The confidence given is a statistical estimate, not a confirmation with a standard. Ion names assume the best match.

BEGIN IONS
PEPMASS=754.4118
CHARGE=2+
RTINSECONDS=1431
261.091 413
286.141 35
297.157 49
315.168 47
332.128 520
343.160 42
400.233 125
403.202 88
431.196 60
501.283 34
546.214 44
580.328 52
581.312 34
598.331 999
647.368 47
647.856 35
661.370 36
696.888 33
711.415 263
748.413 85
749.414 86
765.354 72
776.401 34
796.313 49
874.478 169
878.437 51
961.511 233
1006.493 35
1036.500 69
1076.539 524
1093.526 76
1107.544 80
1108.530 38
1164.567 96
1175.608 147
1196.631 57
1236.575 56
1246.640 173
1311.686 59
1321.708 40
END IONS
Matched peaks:
- 1311.69: y12
- 1321.71: b12
- 661.37: b12 2+
- 696.89: b13 2+
- 1196.63: y11-H2O
Top hit: VPPPKNEPVLSYAP (uncertain, 55%) or none of these (uncertain, 45%)

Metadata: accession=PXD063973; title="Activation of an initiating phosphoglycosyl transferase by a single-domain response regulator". organism=Myxococcus xanthus DK 1622. Cells grown exponentially in 1% CTT broth; whole-cell SLS lysis, trypsin digest and DIA, or biotin labelling, streptavidin pull-down and on-bead digest with DDA; nanoLC C18, Orbitrap Exploris 480, HCD. The sample: strain: DK1622 background; material: cells. Digestion: trypsin. Spectra from Orbitrap Exploris 480, fragmentation method HCD.